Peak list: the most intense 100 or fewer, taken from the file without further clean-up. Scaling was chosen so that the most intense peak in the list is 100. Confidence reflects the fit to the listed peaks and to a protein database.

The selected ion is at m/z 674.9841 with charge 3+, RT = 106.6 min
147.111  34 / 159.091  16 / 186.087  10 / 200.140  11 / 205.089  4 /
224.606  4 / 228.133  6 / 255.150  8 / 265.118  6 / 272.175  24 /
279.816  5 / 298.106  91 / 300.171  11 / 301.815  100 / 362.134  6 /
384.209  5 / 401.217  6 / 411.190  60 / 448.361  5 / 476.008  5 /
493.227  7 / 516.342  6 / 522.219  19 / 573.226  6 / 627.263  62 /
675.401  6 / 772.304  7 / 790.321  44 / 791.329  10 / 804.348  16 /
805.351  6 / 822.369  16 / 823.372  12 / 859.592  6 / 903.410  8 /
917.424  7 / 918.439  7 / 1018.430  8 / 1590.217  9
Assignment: WLTYEELANLYSELC[Trioxidation]K
Match probability: 0.90
Runners-up: none found
PTMs: trioxidation on C15 | Elemental formula: C91H135N19O31S | Calculated mass: 2021.9292 Da | Mass error: +0.6 ppm | Share of listed intensity explained: 70% | Bonds covered: 9 of 15 | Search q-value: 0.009 | Protein: Enolase (SMACR_00379, A0A8S8ZQ61) | Location: 274-289 | Organism: Sordaria macrospora | Observed mass: 2021.930 Da
Peak assignments: 147.111 y1+ | 159.091 Imm-W | 186.087 int. AN | 200.140 int. NL-CO | 228.133 int. NL | 265.118 int. TY | 272.175 a2+ | 298.106 y2+ | 300.171 b2+ | 401.217 b3+ | 411.190 y3+ | 493.227 int. LYSE | 522.219 y4-H2O+ | 627.263 y5+ | 790.321 y6+ | 791.329 y6+ 13C | 804.348 b6-H2O+ | 805.351 b6-H2O+ 13C | 822.369 b6+ | 823.372 b6+ 13C | 903.410 y7+

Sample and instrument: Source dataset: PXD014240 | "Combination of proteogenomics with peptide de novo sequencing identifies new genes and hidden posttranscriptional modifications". The sample was obtained from Sordaria macrospora. Experimental condition: strain: R19027 (wild type); genotype: wild type; genome: PRJNA391581; material: mycelium; time: 7 days; medium: BMM liquid medium; method: trypsin digestion, pH 8. Protease for the digest: trypsin.